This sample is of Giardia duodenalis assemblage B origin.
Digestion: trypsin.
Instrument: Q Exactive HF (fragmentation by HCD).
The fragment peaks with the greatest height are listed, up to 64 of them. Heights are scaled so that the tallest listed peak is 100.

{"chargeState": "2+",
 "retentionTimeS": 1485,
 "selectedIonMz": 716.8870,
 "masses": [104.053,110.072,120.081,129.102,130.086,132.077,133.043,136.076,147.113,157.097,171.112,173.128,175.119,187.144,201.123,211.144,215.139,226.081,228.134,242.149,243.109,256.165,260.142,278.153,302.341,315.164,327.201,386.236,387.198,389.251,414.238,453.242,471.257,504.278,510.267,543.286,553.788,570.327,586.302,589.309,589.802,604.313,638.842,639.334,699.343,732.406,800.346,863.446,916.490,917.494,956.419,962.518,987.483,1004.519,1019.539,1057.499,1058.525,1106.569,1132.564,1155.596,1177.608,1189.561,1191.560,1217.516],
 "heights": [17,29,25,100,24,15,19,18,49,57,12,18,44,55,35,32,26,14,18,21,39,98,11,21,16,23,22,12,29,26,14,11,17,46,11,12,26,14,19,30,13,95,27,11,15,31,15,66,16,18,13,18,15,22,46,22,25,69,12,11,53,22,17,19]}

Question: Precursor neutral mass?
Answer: Subtract 1.00728 from the m/z and multiply the result by 2: 1431.759 Da.

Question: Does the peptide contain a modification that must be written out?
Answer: The answer is no.

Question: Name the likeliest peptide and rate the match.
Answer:
* GVVASGVMKPSAAMK (very high)

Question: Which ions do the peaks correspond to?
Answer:
104.05: Imm-M
129.10: a2
130.09: y1-NH3
147.11: y1
157.10: b2
171.11: int. VA
256.17: b3
260.14: y2-H2O
278.15: y2
315.16: int. VASG
327.20: b4
386.24: a5
414.24: b5
453.24: b6-H2O
471.26: b6
510.27: y10^2+
553.79: y11^2+
570.33: b7
586.30: y6-H2O
589.31: y12^2+
604.31: y6
638.84: y13^2+
732.41: y7
863.45: y8
962.52: y9
1019.54: y10
1106.57: y11
1177.61: y12